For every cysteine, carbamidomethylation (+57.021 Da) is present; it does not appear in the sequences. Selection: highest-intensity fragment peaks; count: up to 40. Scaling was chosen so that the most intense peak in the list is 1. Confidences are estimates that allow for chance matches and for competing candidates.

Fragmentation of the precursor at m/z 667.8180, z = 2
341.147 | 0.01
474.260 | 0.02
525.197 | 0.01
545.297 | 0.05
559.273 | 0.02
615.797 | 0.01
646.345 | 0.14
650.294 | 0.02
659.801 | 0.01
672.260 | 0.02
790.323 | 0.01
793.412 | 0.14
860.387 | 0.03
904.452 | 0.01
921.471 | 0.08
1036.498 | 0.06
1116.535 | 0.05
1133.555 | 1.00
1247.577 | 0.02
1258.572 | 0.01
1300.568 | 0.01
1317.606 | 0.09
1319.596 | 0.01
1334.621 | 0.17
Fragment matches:
- 474.260: y(4)
- 545.297: y(5) +A
- 646.345: y(6) +T
- 793.412: y(7) +F
- 921.471: y(8) +Q
- 1036.498: y(9) +D
- 1133.555: y(10) +P
- 1247.577: y(11) +N
- 790.323: b(7)
- 904.452: y(8)-NH3
- 1116.535: y(10)-NH3
- 615.797: y(11)-NH3++
- 525.197: b(5)-NH3
- 672.260: b(6)-NH3
- 1334.621: precursor
ID: SNPDQFTAEAVR - high
Formula: C56H87N17O21
Bonds covered: 8 of 11
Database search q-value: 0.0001
Source protein: Alpha-1,4 glucan phosphorylase (PDIGIT_LOCUS213, A0A9W4XCY4)
Specificity: one end was not made by the enzyme

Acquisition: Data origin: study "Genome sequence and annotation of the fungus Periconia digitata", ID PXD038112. The sample was sourced from Periconia digitata. Sample conditions: strain: Y3 (CNCM I-4278); material: mycelium. Cleavage enzyme: trypsin. Source instrument: timsTOF Pro.